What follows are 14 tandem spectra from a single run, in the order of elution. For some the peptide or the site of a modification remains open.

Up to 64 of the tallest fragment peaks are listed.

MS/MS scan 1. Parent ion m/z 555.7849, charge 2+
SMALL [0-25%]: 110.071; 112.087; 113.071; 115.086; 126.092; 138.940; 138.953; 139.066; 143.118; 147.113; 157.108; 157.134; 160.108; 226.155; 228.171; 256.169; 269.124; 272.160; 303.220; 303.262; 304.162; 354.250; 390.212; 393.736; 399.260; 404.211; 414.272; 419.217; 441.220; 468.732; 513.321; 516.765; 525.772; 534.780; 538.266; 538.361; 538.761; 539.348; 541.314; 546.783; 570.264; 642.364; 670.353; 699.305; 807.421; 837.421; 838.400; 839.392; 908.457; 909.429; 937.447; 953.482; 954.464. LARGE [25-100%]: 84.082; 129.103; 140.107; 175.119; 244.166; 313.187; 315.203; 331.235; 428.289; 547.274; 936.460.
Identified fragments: y1 = 175.119, p-NH3 2+ = 547.274, b7 = 936.460, y3 = 441.220, b5 = 670.353, p-H2O 2+ = 546.783, y7-NH3 = 909.429, b6 2+ = 404.211, b6 = 807.421, y4 = 570.264, b7 2+ = 468.732, a2 = 228.171, y5 = 699.305, imm H = 110.071, imm R-NH3 = 112.087, a7 = 908.457, a1 = 157.134, b2 = 256.169, b4 = 541.314, y1-H2O = 157.108, y2 = 304.162
Putative peptide: K[Propionyl]AREEHER
Confidence: 80%
Next best: [Propionyl]-KAREEHER (5%)
Same sequence; the site is what is uncertain.
Taxon: Homo sapiens

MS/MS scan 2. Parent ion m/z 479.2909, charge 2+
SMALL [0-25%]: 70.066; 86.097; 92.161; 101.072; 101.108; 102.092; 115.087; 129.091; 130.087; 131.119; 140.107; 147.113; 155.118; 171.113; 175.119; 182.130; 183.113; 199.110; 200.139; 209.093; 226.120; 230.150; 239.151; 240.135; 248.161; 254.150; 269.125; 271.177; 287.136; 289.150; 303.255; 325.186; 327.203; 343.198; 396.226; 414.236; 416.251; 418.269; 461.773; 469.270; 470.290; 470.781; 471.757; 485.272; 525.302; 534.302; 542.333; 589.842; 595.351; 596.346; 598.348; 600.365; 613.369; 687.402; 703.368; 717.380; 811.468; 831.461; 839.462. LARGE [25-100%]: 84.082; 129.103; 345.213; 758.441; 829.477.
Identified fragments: imm K-NH3 = 84.082, y1-H2O = 129.103, y8 = 829.477, y7 = 758.441, y3 = 345.213, p-NH3 2+ = 470.781, imm P = 70.066, y1 = 147.113, y6 = 687.402, b6 = 613.369, a1 = 101.108, y4 = 416.251, p-H2O 2+ = 470.290, b2 = 200.139, y1-NH3 = 130.087, b2-NH3 = 183.113, b8 = 811.468, int(ASK[Propionyl]) = 343.198, int(AASK[Propionyl]) = 414.236, y3-H2O = 327.203, y2 = 248.161, int(PT-CO) = 171.113, b2-H2O = 182.130, b3-NH3 = 254.150, b3 = 271.177, b6-NH3 = 596.346, b5-NH3 = 525.302, y5 = 600.365, int(ASK[Propionyl]-H2O) = 325.186, y2-H2O = 230.150, b5 = 542.333, int(PT) = 199.110, b6-H2O = 595.351
Putative peptide: KAASK[Propionyl]APTK
Confidence: 85%
Precursor mass error: +1.8 ppm
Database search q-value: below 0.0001
Taxon: Homo sapiens
Order taken from the database: none

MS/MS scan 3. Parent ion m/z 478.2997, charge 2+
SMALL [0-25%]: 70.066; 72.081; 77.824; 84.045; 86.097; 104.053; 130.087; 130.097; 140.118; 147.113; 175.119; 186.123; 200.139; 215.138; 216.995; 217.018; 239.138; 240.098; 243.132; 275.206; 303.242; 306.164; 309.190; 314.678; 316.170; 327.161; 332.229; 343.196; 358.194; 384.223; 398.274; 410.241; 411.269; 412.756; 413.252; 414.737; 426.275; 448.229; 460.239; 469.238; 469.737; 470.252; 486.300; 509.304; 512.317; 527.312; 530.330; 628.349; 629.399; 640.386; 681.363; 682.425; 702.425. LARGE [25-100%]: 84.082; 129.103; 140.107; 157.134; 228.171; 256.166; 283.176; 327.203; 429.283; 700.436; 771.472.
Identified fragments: a2 = 228.171, y7 = 700.436, y4 = 429.283, imm K-NH3 = 84.082, b3 = 327.203, b2 = 256.166, y8 = 771.472, y1-H2O = 129.103, int(PGK) = 283.176, a1 = 157.134, y5 = 530.330, y1 = 147.113, y6 = 629.399, y1-NH3 = 130.087, imm P = 70.066, int(TPGK) = 384.223, b4 = 426.275, int(GK) = 186.123, a4 = 398.274, y4-H2O = 411.269, b2-NH3 = 239.138, y3 = 332.229, y5-H2O = 512.317, b5-H2O = 509.304, y2 = 275.206, imm V = 72.081, y7-H2O = 682.425, b3-H2O = 309.190, int(AAVT) = 343.196
Putative peptide: K[Propionyl]AAVTPGKK
Confidence: 85%
Precursor mass error: -1.4 ppm
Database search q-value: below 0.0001
Taxon: Homo sapiens
Order taken from the database: none

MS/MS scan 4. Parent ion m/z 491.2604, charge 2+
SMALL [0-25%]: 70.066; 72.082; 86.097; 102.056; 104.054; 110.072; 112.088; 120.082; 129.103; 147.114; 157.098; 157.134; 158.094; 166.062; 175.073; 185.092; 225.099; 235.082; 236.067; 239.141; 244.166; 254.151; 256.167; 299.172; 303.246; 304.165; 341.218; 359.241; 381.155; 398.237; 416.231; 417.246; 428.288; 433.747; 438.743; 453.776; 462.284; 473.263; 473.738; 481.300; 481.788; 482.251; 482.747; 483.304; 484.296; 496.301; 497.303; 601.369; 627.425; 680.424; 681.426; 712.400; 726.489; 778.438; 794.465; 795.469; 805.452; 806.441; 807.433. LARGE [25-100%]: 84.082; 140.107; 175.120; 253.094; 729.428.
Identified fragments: y1 = 175.120, b2 = 253.094, y5 = 729.428, y6 2+ = 433.747, y4 = 601.369, p-H2O 2+ = 482.251, p-NH3 2+ = 482.747, a2 = 225.099, imm H = 110.072, imm L/I = 86.097, y3 = 417.246, b3 = 381.155, y5-NH3 = 712.400, imm R-NH3 = 112.088, b2-H2O = 235.082, imm E = 102.056, y2 = 304.165, y1-NH3 = 158.094
Putative peptide: DHQK[Propionyl]LER
Confidence: 90%
Precursor mass error: +2.3 ppm
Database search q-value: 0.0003
Order taken from the database: none

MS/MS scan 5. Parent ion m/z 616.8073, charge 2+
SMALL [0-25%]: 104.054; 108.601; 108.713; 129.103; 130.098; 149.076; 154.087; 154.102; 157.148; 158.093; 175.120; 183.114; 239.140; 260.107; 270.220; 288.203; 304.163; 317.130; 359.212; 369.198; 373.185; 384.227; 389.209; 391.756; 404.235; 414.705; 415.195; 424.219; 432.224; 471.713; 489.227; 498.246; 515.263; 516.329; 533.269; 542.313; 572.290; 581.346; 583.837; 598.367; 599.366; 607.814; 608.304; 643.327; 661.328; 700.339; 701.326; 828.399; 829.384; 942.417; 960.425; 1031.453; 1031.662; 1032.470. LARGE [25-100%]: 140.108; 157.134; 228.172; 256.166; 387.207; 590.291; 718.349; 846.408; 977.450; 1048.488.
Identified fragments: y9 = 977.450, y7 = 718.349, a2 = 228.172, b2 = 256.166, y8 = 846.408, b3 = 387.207, y10 = 1048.488, a1 = 157.134, y5 = 590.291, y1 = 175.120, y8-NH3 = 829.384, y6 = 661.328, imm M = 104.054, y9-NH3 = 960.425, y3 = 432.224, int(MQ) = 260.107, b4 = 515.263, b2-NH3 = 239.140, y8-H2O = 828.399, y4 = 533.269, y10-NH3 = 1031.453, y3-NH3 = 415.195, b3-H2O = 369.198, y2 = 304.163, y7-NH3 = 701.326, y8-H2O 2+ = 414.705, b5 = 572.290, y1-NH3 = 158.093, b6 = 643.327, a3 = 359.212, y9 2+ = 489.227, int(MQG) = 317.130
Putative peptide: K[Propionyl]AMQGAGTQER
Confidence: 80%
Next best: [Propionyl]-KAMQGAGTQER (10%)
Same sequence; the site is what is uncertain.
Taxon: Homo sapiens

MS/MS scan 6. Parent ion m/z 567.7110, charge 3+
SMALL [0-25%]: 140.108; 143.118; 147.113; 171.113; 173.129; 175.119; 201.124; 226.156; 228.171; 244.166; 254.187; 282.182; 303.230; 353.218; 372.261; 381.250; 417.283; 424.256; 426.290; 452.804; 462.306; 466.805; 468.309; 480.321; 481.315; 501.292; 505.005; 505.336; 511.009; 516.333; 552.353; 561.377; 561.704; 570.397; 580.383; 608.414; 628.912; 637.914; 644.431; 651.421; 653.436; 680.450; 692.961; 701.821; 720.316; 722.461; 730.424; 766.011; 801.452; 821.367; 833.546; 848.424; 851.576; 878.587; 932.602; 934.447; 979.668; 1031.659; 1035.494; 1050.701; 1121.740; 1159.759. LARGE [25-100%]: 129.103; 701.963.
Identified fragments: y1-H2O = 129.103, y12 2+ = 701.963, y2 = 244.166, y7 = 851.576, y13 3+ = 511.009, y13 2+ = 766.011, a2 = 143.118, b5 = 580.383, b3-NH3 = 282.182, y7 2+ = 426.290, int(PK[Propionyl]AAK) = 552.353, y2-H2O = 226.156, y12 3+ = 468.309, b7-NH3 2+ = 353.218, int(PK[Propionyl]AA) = 424.256, y10 = 1121.740, y11 2+ = 653.436, int(VK) = 228.171, int(PK[Propionyl]VV) = 480.321, int(PK[Propionyl]V) = 381.250, int(PK[Propionyl]VVK) = 608.414, y3 = 372.261, b2 = 171.113, y1 = 147.113, p-H2O 3+ = 561.704, int(KPK[Propionyl]A) = 481.315, b7 = 722.461, b6 = 651.421, y9 = 1050.701, y5 = 570.397, y8 = 979.668, y10 2+ = 561.377
Putative peptide: AVKPK[Propionyl]AAKPK[Propionyl]VVKPK
Confidence: 90%
Precursor mass error: +2.1 ppm
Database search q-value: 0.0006
Taxon: Homo sapiens
Order taken from the database: A1-V2, P9-K10

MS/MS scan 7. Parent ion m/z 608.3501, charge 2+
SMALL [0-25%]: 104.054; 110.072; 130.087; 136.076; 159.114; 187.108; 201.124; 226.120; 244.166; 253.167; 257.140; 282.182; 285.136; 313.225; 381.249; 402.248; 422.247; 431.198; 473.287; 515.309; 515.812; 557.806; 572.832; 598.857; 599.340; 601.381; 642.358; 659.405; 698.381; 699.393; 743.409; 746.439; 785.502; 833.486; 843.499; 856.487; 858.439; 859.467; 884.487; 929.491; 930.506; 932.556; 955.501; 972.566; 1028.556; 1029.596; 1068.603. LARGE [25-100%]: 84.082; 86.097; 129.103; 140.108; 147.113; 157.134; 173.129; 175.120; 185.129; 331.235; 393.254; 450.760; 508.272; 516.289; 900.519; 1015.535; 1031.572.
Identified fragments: imm K-NH3 = 84.082, a2 = 157.134, y8 2+ = 516.289, y8 = 1031.572, imm L/I = 86.097, y6 2+ = 393.254, y1 = 175.120, b2 = 185.129, y4 = 473.287, y5 = 601.381, p-H2O 2+ = 599.340, y6 = 785.502, y9 2+ = 572.832, imm M = 104.054, b6 = 743.409, b4 = 431.198, y3 = 402.248
Putative peptide: AIMDK[Propionyl]KANIR
Confidence: 90%
Precursor mass error: +4.2 ppm
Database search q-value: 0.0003
Taxon: Homo sapiens
Order taken from the database: M3-D4, N8-I9

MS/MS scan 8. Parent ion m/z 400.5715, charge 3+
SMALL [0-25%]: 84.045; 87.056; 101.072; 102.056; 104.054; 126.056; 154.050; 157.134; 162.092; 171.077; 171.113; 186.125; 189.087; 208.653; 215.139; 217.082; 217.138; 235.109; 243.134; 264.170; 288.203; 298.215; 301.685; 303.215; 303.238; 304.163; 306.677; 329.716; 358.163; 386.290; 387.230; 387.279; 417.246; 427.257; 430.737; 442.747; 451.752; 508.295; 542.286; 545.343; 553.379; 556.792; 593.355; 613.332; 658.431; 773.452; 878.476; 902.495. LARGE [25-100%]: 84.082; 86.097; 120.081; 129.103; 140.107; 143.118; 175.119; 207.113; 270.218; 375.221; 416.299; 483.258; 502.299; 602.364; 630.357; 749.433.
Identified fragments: imm L/I = 86.097, imm K-NH3 = 84.082, y1 = 175.119, a2 = 270.218, y3 = 416.299, y4 = 545.343, y7-H2O 2+ = 442.747, imm E = 102.056, y6 = 773.452, y5 2+ = 329.716, y7 2+ = 451.752, y8 2+ = 508.295, imm E-H2O = 84.045, a1 = 157.134, b4 = 542.286, y2 = 303.215, y3 2+ = 208.653, y5 = 658.431, b2 = 298.215, int(LED) = 358.163, y4-H2O 2+ = 264.170, y7 = 902.495, y6 2+ = 387.230, b3 = 427.257
Putative peptide: K[Propionyl]LEDLELKR
Confidence: 90%
Precursor mass error: +0.4 ppm
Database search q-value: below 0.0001
Taxon: Homo sapiens
Order taken from the database: none

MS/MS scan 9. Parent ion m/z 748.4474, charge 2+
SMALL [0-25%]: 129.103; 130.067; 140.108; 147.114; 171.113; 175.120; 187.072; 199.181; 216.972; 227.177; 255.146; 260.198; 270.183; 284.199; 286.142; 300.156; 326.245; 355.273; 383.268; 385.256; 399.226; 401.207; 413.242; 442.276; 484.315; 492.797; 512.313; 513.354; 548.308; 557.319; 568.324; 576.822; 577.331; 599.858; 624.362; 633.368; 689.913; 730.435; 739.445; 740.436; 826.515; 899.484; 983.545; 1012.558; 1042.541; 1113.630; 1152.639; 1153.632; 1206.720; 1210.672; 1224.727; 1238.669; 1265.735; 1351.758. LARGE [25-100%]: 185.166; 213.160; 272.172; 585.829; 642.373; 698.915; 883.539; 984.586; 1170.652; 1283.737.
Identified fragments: y11 2+ = 642.373, y10 = 1170.652, b2 = 213.160, a2 = 185.166, y11 = 1283.737, y8 = 984.586, y2 = 272.172, y10 2+ = 585.829, y7 = 883.539, y12 2+ = 698.915, y3 = 385.256, y9 = 1113.630, y8 2+ = 492.797, y4 = 513.354, y1 = 175.120, y11-H2O 2+ = 633.368, y9 2+ = 557.319, p-H2O 2+ = 739.445, b11 = 1224.727, y6 = 826.515, int(LGE) = 300.156, b3 = 326.245, int(LL-CO) = 199.181, int(LG) = 171.113, y9-H2O 2+ = 548.308, y10-H2O 2+ = 576.822, y2-NH3 = 255.146, y10-NH3 = 1153.632, y10-H2O = 1152.639, y7 2+ = 442.276, int(LLG) = 284.199, int(LLGE) = 413.242, int(LL) = 227.177, a5 = 484.315, b5 = 512.313, b9 = 983.545, y11-H2O = 1265.735, y12-H2O 2+ = 689.913, b4 = 383.268, b11-H2O = 1206.720, int(LGET) = 401.207, a4 = 355.273, int(GE) = 187.072
Putative peptide: VLLGETGK[Propionyl]EKLPR
Confidence: 90%
Precursor mass error: +2.2 ppm
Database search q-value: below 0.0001
Taxon: Homo sapiens
Order taken from the database: K8-E9

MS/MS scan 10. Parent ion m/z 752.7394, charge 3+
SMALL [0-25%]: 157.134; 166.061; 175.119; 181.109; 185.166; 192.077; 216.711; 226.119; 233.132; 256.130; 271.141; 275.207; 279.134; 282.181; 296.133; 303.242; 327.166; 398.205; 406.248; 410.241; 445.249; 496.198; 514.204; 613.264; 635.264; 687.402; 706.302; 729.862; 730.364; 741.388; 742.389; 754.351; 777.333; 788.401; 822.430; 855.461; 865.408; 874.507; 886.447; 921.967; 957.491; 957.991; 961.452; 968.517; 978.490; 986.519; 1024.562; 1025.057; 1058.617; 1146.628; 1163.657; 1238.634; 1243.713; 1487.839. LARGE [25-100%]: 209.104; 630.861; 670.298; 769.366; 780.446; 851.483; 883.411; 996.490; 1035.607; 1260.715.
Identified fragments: y11 = 1260.715, b9 = 883.411, y11 2+ = 630.861, b2 = 209.104, y8 = 851.483, y7 = 780.446, b10 = 996.490, b8 = 769.366, b7 = 670.298, y9 = 1035.607, int(PQK[Propionyl]) = 410.241, int(PQ) = 226.119, y2 = 275.207, b5 = 514.204, int(GVN) = 271.141, y10 = 1163.657, a2 = 181.109, y19 2+ isotope = 1025.057, b3 = 296.133, y12 2+ = 687.402, y3 = 406.248, b9-H2O = 865.408, b10-H2O = 978.490, y10-NH3 = 1146.628, b14-NH3 2+ = 730.364, y19 2+ = 1024.562, y13 = 1487.839, b5-H2O = 496.198
Putative peptide: AHSSMVGVNLPQK[Propionyl]AGGFLMKK
Confidence: 90%
Precursor mass error: +2.0 ppm
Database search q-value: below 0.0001
Taxon: Homo sapiens
Order taken from the database: A1-H2, S4-M5, V6-G7, G15-L18

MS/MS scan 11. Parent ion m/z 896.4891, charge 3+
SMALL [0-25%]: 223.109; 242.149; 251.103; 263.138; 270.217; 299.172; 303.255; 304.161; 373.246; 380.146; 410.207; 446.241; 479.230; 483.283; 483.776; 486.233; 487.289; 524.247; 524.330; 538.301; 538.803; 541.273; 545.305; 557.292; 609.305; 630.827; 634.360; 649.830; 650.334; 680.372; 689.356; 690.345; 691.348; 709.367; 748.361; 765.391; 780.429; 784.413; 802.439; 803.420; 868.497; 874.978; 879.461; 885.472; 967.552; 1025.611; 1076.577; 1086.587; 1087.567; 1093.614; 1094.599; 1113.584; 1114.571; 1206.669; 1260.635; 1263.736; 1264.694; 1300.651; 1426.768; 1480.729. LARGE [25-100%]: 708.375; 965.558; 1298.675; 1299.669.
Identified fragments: y9 = 965.558, int(GIQ) = 299.172, y10 = 1093.614, b9 2+ = 557.292, y9 2+ = 483.283, b9 = 1113.584, y12 = 1263.736, y10-NH3 2+ = 538.803, b10 = 1260.635, y10-H2O 2+ = 538.301, y8 = 868.497, y10-NH3 = 1076.577, b12 = 1480.729, y4 = 524.330, b6 = 784.413, a2 = 270.217, b10 2+ = 630.827, y13 = 1426.768, b7 = 885.472
Putative peptide: K[Propionyl]LKDDQTLDFYGIQPGSTVHVLR isolated at M+1
Confidence: 35%

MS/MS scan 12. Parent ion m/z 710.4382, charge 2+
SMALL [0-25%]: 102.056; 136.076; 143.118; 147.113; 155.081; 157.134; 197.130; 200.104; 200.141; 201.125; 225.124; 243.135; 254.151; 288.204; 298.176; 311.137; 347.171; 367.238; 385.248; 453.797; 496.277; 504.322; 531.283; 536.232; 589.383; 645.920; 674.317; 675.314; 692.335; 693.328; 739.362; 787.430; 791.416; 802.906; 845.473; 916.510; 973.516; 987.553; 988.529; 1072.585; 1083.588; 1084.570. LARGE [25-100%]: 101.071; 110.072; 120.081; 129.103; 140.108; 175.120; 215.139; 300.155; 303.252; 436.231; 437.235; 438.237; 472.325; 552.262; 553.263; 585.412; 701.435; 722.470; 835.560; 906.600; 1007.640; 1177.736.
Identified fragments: y8 = 1007.640, y5 = 722.470, y7 = 906.600, y1 = 175.120, p-H2O 2+ = 701.435, y6 = 835.560, b3 = 300.155, y4 = 585.412, a2 = 215.139, imm H = 110.072, y3 = 472.325, y10 = 1177.736, y8 2+ = 504.322, y10 2+ = 589.383, b2-H2O = 225.124, y2 = 288.204, a1 = 102.056, y11 2+ = 645.920, b2 = 243.135, int(LGIT) = 385.248, b5-H2O = 496.277, y7 2+ = 453.797
Putative peptide: ELGITALHIK[Propionyl]LR
Confidence: 90%
Precursor mass error: +0.6 ppm
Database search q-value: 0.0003
Taxon: Homo sapiens
Order taken from the database: none

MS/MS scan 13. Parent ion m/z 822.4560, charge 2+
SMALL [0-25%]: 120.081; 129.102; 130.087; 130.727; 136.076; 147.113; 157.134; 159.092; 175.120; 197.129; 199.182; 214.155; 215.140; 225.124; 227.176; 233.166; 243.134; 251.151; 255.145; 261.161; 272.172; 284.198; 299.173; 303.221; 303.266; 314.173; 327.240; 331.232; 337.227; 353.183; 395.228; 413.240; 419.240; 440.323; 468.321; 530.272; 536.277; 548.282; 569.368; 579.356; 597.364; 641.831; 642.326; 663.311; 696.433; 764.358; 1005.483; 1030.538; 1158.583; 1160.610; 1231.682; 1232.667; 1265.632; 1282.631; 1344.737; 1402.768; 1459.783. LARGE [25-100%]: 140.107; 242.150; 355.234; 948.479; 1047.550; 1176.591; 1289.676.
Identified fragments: b3 = 355.234, y9 = 1176.591, b2 = 242.150, y7 = 948.479, y10 = 1289.676, y8 = 1047.550, y6 = 764.358, y4 = 548.282, y2 = 272.172, y12 = 1459.783, a1 = 157.134, a3 = 327.240, a4 = 440.323, y9-H2O = 1158.583, y3 = 419.240, b4 = 468.321, y11 = 1402.768, y5 = 663.311, y1 = 175.120, imm F = 120.081, a2 = 214.155, int(VK[Propionyl]) = 284.198, int(LI-CO) = 199.182, int(EVK[Propionyl]-H2O) = 395.228, b5 = 597.364, y2-NH3 = 255.145, int(EVK[Propionyl]) = 413.240, int(IE-CO) = 215.140, int(IE) = 243.134, b3-H2O = 337.227, int(LI) = 227.176, y4-H2O = 530.272, b6 = 696.433, a5 = 569.368, b5-H2O = 579.356, b2-NH3 = 225.124
Putative peptide: K[Propionyl]GLIEVK[Propionyl]TDEFPR
Confidence: 90%
Precursor mass error: +2.7 ppm
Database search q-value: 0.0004
Taxon: Homo sapiens
Order taken from the database: none

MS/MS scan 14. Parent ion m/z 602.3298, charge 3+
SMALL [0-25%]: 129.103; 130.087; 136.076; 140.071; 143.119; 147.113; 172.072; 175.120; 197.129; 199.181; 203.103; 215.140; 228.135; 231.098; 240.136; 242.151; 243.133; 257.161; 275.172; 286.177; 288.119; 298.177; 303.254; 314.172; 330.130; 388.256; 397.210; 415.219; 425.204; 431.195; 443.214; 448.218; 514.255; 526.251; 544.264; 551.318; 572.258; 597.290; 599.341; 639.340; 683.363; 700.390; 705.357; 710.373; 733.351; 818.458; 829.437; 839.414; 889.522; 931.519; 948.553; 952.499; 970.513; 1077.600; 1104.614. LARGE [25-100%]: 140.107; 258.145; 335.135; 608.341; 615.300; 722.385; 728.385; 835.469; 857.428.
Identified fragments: y6 = 722.385, b7 = 857.428, y7 = 835.469, y5 = 608.341, b5 = 615.300, b6 = 728.385, int(NGY) = 335.135, y2-NH3 = 258.145, y2 = 275.172, imm Y = 136.076, y3 = 388.256, b4 = 544.264, b7-H2O = 839.414, y6-NH3 = 705.357, y8 = 948.553, b3 = 415.219, y2-H2O = 257.161, b2 = 286.177, b5-H2O = 597.290, b6-H2O = 710.373, int(IQ) = 242.151, int(INGY) = 448.218, b8 = 970.513, y1-H2O = 129.103, int(K[Propionyl]EE) = 443.214, y1 = 147.113, int(K[Propionyl]E) = 314.172, b8-H2O = 952.499, b4-H2O = 526.251, int(LE) = 243.133, y4 = 551.318, b3-H2O = 397.210, int(EEA) = 330.130, int(K[Propionyl]EEA) = 514.255, int(LE-CO) = 215.140, int(K[Propionyl]EE-H2O) = 425.204, y1-NH3 = 130.087, int(NG) = 172.072, y9 = 1077.600, a7 = 829.437, int(IN) = 228.135, a6 = 700.390, y8-NH3 = 931.519
Putative peptide: TK[Propionyl]EEALELINGYIQK
Confidence: 75%

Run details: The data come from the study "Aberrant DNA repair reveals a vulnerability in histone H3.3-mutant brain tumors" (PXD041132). In terms of species, the sample is from Homo sapiens. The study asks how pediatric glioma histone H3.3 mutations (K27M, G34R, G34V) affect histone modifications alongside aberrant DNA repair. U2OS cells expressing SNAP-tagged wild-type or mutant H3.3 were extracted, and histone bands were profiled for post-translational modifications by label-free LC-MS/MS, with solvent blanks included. Sample conditions: strain: U2OS; material: cells (histone gel bands from total extract). Protease for the digest: trypsin. Instrument: Q Exactive HF; fragmentation: HCD.